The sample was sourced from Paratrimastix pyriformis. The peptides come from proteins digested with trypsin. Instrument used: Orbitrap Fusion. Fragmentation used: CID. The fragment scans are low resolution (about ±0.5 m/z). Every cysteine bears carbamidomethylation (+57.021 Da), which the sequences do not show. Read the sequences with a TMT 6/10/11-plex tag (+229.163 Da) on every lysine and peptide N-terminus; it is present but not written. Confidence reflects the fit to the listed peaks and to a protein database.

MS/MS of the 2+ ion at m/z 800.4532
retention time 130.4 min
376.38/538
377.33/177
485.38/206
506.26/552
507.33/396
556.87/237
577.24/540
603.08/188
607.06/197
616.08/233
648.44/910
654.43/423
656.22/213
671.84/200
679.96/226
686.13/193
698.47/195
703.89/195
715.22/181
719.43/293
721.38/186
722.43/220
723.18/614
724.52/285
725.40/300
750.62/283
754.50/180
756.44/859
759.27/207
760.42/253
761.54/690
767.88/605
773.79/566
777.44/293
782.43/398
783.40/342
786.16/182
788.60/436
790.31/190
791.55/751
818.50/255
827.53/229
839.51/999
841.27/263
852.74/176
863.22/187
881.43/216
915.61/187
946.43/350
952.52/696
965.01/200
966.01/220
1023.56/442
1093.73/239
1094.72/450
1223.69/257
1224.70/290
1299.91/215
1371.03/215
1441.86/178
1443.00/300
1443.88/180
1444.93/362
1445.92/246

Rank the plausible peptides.
FEAALGQFMK - 0.99

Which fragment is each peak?
y1 376.38; b2 506.26; y2 507.33; b3 577.24; b4 648.44; y3 654.43; b5 761.54; y4 782.43; p-H2O 2+ 791.55; b6 818.50; y5 839.51; b7 946.43; y6 952.52; y7 1023.56; b8 1093.73; y8 1094.72; y9 1223.69; b9 1224.70

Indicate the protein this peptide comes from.
Vacuolar sorting protein 39/Transforming growth factor beta receptor-associated domain-containing protein (PAPYR_924, A0ABQ8UZT7), residues 679 to 688.

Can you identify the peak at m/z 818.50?
Ion: b6. m/z: 818.50. Corresponds to the first 6 residues (FEAALG), charge 1+.

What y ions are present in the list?
y1, y2, y3, y4, y5, y6, y7, y8 and y9.